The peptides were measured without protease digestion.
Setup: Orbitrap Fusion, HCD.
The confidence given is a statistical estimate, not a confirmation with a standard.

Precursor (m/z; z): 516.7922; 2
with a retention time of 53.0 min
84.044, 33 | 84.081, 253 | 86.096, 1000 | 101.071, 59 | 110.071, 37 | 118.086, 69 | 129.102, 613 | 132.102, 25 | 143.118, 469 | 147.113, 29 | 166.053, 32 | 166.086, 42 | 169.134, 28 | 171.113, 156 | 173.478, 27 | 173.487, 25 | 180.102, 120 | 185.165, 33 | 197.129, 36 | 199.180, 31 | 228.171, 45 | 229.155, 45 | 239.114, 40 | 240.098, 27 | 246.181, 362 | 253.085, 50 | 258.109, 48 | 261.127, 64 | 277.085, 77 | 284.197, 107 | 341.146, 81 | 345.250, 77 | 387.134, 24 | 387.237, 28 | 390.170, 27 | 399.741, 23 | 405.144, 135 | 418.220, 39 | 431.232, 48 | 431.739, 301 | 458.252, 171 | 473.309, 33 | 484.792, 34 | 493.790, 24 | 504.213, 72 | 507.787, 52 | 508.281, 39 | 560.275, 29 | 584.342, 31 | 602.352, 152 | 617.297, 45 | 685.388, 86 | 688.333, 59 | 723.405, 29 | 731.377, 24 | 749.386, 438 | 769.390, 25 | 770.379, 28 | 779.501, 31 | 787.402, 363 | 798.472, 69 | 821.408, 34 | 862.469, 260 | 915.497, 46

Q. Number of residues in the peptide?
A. A total of 9 residues.

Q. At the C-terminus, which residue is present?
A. V, that is, valine.

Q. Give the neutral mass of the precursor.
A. Using (m/z − 1.00728) × 2, the mass is 1031.570 Da.

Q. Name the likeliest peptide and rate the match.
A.
- GLIM(+15.99)EQVKV [99%]

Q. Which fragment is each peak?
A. [(84.044, "immonium E-H2O"), (84.081, "immonium K-NH3"), (86.096, "immonium L/I"), (101.071, "immonium Q"), (118.086, "y1"), (143.118, "a2"), (171.113, "b2"), (228.171, "y2-H2O"), (229.155, "y2-NH3"), (240.098, "int(EQ-H2O)"), (246.181, "y2"), (258.109, "int(EQ)"), (261.127, "int(IM(+15.99))"), (277.085, "int(M(+15.99)E)"), (284.197, "b3"), (345.250, "y3"), (387.134, "int(M(+15.99)EQ-H2O)"), (390.170, "int(IM(+15.99)E)"), (399.741, "y7-CH4SO++"), (405.144, "int(M(+15.99)EQ)"), (431.232, "b4"), (431.739, "y7++"), (458.252, "b8++"), (473.309, "y4"), (484.792, "prec-CH4SO++"), (504.213, "int(M(+15.99)EQV)"), (507.787, "prec-H2O++"), (508.281, "prec-NH3++"), (560.275, "b5"), (584.342, "y5-H2O"), (602.352, "y5"), (685.388, "y6-CH4SO"), (688.333, "b6"), (723.405, "b7-CH4SO"), (731.377, "y6-H2O"), (749.386, "y6"), (769.390, "b7-H2O"), (770.379, "b7-NH3"), (787.402, "b7"), (798.472, "y7-CH4SO"), (862.469, "y7"), (915.497, "b8")]

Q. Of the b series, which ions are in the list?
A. b2, b3, b4, b5, b6, b7 and b8.